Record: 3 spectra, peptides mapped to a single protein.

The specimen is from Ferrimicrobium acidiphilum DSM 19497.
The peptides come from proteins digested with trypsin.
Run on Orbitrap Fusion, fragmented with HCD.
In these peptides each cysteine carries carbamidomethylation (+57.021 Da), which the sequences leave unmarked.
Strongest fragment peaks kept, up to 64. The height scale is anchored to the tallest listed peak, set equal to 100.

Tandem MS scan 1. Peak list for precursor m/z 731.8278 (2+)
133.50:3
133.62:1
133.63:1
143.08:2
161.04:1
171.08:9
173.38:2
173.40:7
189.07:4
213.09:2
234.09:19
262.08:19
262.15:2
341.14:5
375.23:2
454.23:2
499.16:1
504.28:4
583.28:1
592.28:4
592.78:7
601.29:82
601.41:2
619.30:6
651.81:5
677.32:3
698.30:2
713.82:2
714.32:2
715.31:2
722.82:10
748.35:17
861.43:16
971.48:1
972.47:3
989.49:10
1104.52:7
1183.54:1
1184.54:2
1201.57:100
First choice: CTPDQLEDELSR (prob. 0.99)
Fragment annotation:
213.09,int(PD)
234.09,a2
262.08,b2
262.15,y2
341.14,int(PDQ)
375.23,y3
454.23,int(PDQL)
504.28,y4
583.28,int(PDQLE)
592.28,y10-H2O 2+
592.78,y10-NH3 2+
601.29,y10 2+
619.30,y5
651.81,y11 2+
698.30,int(PDQLED)
715.31,b6
722.82,p-H2O 2+
748.35,y6
861.43,y7
971.48,y8-H2O
972.47,y8-NH3
989.49,y8
1104.52,y9
1184.54,y10-NH3
1201.57,y10

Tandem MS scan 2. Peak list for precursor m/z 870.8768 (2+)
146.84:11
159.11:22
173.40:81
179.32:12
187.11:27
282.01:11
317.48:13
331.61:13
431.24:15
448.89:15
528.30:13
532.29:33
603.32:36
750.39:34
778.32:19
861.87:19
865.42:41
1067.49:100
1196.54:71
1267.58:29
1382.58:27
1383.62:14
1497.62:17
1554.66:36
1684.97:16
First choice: SVGDDAEW[+15.9949]DFATNAAR (prob. 0.90)
Fragment annotation:
159.11,a2
187.11,b2
431.24,y4
532.29,y5
603.32,y6
750.39,y7
861.87,p-H2O 2+
865.42,y8
1067.49,y9
1196.54,y10
1267.58,y11
1382.58,y12
1497.62,y13
1554.66,y14

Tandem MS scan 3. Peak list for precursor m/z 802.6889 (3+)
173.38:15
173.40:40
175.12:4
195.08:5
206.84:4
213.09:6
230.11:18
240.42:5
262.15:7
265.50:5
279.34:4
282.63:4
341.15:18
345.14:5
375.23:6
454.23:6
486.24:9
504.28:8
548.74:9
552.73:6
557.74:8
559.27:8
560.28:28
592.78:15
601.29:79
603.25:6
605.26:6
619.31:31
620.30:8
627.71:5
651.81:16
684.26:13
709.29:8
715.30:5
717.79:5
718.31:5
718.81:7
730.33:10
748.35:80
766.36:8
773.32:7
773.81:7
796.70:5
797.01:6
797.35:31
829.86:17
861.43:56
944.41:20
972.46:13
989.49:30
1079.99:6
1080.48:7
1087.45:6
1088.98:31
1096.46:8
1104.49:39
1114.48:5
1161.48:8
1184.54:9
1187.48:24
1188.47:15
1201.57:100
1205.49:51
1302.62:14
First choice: TQDDSHIFCTPDQLEDELSR (prob. 0.99)
Fragment annotation:
175.12,y1
213.09,b2-NH3
230.11,b2
262.15,y2
341.15,int(PDQ)
345.14,b3
375.23,y3
454.23,int(PDQL)
486.24,y8-H2O 2+
504.28,y4
552.73,b9 2+
592.78,y10-NH3 2+
601.29,y10 2+
603.25,b10 2+
619.31,y5
651.81,y11 2+
684.26,b6
709.29,b12 2+
730.33,y6-H2O
748.35,y6
773.32,b13 2+
797.01,p-NH3 3+
797.35,b7
829.86,b14 2+
861.43,y7
944.41,b8
972.46,y8-NH3
989.49,y8
1080.48,y18-NH3 2+
1088.98,y18 2+
1184.54,y10-NH3
1187.48,b10-H2O
1188.47,b10-NH3
1201.57,y10
1205.49,b10
1302.62,y11

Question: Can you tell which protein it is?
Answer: Threonine--tRNA ligase (thrZ, A0A0D8FXE8).

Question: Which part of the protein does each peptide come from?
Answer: TQDDSHIFCTPDQLEDELSR (381-400), CTPDQLEDELSR (389-400), SVGDDAEWDFATNAAR (428-443).

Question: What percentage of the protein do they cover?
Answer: covered=36; length=643 residues; coverage=6%